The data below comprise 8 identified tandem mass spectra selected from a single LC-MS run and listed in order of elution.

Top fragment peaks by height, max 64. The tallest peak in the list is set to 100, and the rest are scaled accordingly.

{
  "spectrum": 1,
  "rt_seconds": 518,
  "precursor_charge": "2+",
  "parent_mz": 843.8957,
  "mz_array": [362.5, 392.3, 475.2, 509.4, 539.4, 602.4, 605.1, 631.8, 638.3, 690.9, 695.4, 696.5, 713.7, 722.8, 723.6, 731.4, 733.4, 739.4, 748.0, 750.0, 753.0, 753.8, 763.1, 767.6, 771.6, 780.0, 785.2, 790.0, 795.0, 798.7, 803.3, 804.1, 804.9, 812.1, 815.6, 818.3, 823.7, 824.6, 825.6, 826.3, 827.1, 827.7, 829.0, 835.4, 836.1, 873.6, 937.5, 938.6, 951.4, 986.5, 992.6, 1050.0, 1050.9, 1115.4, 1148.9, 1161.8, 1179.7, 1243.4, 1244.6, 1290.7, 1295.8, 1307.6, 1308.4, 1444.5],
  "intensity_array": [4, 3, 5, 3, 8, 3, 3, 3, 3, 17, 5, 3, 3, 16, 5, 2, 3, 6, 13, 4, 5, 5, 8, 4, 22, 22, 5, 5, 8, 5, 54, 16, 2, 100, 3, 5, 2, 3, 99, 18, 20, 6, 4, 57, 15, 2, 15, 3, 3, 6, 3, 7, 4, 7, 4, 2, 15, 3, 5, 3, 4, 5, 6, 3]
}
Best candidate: KNHQEINQGVM[+15.9949]C[+57.0215]GR
Conf.: 0.99
Not ruled out: none in contention
Ions assigned:
* 362.5 = b3-18
* 392.3 = y3
* 539.4 = y4
* 638.3 = y5
* 695.4 = y6
* 722.8 = y12(2+)
* 733.4 = b6-17
* 748.0 = b13-18(2+)
* 780.0 = y13(2+)
* 835.4 = precursor-18(2+)
* 937.5 = y8
* 938.6 = y8 isotope
* 992.6 = b8
* 1148.9 = b10
* 1161.8 = y10-18
* 1179.7 = y10
* 1290.7 = y11-17
* 1295.8 = b11
* 1307.6 = y11

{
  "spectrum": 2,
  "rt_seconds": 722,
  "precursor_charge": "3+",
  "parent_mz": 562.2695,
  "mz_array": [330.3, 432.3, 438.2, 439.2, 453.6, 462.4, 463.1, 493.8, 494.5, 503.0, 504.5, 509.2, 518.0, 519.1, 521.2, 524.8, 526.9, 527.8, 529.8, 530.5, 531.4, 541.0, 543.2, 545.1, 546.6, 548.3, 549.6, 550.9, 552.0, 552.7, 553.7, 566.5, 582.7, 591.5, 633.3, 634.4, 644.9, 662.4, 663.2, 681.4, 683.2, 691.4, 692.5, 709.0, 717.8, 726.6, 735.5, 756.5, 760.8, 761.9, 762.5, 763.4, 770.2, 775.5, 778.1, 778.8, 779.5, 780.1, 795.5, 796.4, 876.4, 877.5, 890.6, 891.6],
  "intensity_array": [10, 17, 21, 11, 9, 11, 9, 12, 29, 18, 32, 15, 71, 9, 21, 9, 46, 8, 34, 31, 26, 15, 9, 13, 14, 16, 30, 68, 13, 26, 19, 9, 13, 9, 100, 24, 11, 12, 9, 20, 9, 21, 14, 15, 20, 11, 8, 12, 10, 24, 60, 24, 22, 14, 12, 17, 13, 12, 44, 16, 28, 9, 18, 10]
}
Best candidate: FRAEEEKNDQGFSK
Conf.: 0.99
Not ruled out: none in contention
Ions assigned:
* 438.2 = y4
* 462.4 = y8(2+)
* 503.0 = b8(2+)
* 504.5 = b4
* 526.9 = y9(2+)
* 566.5 = y5
* 591.5 = y10(2+)
* 633.3 = b5
* 634.4 = b5 isotope
* 681.4 = y6
* 691.4 = y12(2+)
* 726.6 = b12(2+)
* 762.5 = b6
* 763.4 = b6 isotope
* 770.2 = b13(2+)
* 795.5 = y7
* 796.4 = y7 isotope
* 890.6 = b7
* 891.6 = b7 isotope

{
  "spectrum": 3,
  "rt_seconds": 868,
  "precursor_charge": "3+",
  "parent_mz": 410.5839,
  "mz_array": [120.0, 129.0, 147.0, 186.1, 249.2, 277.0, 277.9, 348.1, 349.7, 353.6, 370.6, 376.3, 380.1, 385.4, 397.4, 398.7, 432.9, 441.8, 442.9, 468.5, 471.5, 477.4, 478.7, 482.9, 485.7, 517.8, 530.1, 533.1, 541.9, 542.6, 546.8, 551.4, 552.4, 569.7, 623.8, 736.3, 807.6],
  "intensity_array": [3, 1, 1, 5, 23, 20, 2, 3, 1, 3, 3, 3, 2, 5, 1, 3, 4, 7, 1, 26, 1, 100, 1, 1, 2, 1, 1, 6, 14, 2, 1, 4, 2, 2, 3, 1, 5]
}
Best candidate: FEALAARPVKK
Conf.: 0.99
Not ruled out: none in contention
Ions assigned:
* 249.2 = a2
* 277.0 = b2
* 348.1 = b3
* 380.1 = b7(2+)
* 385.4 = y7(2+)
* 441.8 = y8(2+)
* 468.5 = y9-18(2+)
* 477.4 = y9(2+)
* 541.9 = y10(2+)

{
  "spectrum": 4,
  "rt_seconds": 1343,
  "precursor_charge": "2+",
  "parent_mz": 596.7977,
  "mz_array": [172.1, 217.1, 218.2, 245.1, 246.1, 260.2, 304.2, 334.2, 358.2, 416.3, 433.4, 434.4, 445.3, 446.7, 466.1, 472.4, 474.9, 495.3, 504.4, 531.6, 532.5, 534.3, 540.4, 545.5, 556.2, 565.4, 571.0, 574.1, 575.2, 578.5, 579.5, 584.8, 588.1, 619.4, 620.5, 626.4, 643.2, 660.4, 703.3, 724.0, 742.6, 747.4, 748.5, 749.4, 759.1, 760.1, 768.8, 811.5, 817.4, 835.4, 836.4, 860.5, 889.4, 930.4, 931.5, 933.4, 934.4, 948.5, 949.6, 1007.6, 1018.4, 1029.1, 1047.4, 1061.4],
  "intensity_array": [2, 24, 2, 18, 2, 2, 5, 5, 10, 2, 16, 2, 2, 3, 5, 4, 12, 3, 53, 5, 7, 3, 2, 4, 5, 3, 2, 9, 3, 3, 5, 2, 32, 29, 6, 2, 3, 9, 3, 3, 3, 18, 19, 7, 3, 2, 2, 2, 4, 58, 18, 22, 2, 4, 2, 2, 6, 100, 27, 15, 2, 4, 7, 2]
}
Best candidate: MILSESVEER
Conf.: 0.99
Not ruled out: none in contention
Ions assigned:
* 217.1 = a2
* 245.1 = b2
* 304.2 = y2
* 358.2 = b3
* 416.3 = y3-17
* 433.4 = y3
* 434.4 = y3 isotope
* 445.3 = b4
* 474.9 = y8(2+)
* 532.5 = y4
* 556.2 = b5-18
* 574.1 = b5
* 575.2 = b5 isotope
* 588.1 = precursor-18(2+)
* 619.4 = y5
* 620.5 = y5 isotope
* 643.2 = b6-18
* 748.5 = y6
* 749.4 = y6 isotope
* 817.4 = y7-18
* 835.4 = y7
* 836.4 = y7 isotope
* 889.4 = b8
* 930.4 = y8-18
* 948.5 = y8
* 949.6 = y8 isotope
* 1018.4 = b9

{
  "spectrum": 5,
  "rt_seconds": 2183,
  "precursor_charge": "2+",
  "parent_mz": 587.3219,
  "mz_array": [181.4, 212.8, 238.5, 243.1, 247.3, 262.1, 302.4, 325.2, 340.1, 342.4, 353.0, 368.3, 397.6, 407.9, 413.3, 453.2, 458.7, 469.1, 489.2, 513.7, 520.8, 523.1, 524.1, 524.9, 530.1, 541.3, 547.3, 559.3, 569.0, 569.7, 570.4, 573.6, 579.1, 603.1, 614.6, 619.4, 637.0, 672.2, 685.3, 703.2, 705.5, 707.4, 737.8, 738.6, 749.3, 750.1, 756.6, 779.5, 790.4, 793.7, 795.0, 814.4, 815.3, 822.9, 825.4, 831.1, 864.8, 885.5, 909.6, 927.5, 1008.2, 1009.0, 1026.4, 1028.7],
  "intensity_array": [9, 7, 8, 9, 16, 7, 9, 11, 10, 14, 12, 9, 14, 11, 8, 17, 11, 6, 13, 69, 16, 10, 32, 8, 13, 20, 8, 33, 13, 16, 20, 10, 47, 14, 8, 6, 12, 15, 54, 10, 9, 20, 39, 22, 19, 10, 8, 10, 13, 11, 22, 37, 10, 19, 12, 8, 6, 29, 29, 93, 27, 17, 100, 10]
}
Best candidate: TVGAGSVIEIVE
Conf.: 0.90
Not ruled out: none in contention
Ions assigned:
* 247.3 = y2
* 489.2 = y4
* 579.1 = precursor-17(2+)
* 685.3 = b8
* 814.4 = b9
* 815.3 = b9 isotope
* 927.5 = b10
* 1026.4 = b11

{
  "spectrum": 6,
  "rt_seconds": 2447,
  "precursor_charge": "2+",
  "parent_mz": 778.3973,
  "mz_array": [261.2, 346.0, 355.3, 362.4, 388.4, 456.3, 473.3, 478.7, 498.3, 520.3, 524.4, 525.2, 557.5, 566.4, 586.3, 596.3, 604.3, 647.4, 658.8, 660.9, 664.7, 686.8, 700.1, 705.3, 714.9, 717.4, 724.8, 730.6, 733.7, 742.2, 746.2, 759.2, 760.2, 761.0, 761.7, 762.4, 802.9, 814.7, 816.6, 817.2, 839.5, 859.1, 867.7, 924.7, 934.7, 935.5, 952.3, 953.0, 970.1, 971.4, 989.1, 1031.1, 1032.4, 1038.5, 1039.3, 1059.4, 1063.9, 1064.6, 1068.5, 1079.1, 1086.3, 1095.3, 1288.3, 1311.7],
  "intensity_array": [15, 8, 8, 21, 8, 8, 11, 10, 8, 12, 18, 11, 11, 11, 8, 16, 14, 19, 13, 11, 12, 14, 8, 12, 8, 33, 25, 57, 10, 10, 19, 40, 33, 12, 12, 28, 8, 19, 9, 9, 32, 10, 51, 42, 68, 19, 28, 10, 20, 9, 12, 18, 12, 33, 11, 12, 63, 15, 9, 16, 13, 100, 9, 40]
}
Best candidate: LMDLMINSIYTNK
Conf.: 0.99
Not ruled out: none in contention
Ions assigned:
* 261.2 = y2
* 362.4 = y3
* 473.3 = b4
* 586.3 = b5-18
* 604.3 = b5
* 717.4 = b6
* 839.5 = y7
* 1311.7 = y11

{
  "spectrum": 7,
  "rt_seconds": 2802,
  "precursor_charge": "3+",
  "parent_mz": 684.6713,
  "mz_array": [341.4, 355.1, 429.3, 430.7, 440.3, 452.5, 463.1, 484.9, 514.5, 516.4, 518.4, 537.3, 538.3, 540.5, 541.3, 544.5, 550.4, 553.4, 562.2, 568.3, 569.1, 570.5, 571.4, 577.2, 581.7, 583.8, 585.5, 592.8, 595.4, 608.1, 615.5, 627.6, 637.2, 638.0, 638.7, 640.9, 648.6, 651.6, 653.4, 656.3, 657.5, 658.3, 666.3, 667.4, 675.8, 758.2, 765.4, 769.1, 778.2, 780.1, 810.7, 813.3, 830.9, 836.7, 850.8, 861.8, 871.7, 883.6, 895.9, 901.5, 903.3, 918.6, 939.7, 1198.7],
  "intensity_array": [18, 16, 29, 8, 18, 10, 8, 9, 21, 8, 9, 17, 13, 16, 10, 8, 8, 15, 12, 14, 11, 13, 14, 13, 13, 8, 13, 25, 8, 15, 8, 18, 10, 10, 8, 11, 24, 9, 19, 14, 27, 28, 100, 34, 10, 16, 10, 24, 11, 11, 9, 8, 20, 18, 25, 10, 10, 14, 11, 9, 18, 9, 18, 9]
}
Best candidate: ESQSNEIIDSVIEAYQAR
Conf.: 0.90
Not ruled out: none in contention
Ions assigned:
* 537.3 = y4
* 658.3 = b12(2+) or b6-17
* 901.5 = b8
* 918.6 = y16(2+)
* 939.7 = b17(2+)

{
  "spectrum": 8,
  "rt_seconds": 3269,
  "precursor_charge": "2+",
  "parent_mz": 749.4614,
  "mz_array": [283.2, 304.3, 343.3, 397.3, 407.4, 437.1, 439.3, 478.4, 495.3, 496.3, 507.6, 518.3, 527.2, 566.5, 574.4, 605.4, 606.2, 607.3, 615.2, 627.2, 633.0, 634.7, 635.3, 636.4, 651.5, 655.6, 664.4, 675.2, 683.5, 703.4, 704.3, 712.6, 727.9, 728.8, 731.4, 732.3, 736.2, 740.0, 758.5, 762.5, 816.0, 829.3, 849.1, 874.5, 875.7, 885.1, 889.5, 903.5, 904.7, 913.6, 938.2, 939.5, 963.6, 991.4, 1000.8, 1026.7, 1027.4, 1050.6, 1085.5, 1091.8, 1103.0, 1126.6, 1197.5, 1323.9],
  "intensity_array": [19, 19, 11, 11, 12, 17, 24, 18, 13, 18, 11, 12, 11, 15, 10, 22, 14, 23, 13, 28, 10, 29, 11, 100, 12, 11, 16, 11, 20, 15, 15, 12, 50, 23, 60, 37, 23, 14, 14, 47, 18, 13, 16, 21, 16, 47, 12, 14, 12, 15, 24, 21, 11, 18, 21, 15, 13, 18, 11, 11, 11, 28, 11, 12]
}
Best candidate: LLPAEVILNGALFK
Conf.: 0.95
Not ruled out: none in contention
Ions assigned:
* 407.4 = y3
* 478.4 = y4
* 496.3 = a5
* 518.3 = y5-17
* 605.4 = b6-18
* 636.4 = y12(2+)
* 762.5 = y7
* 875.7 = y8
* 963.6 = b9
* 1091.8 = b11

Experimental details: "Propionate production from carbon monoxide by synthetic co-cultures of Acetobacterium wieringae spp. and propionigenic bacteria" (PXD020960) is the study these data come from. Species in the dataset: Acetobacterium wieringae and Anaerotignum neopropionicum DSM 3847. The proteins had been digested by trypsin. Acquired on LTQ Orbitrap with CID. MS2 resolution: low (0.5 m/z tolerance).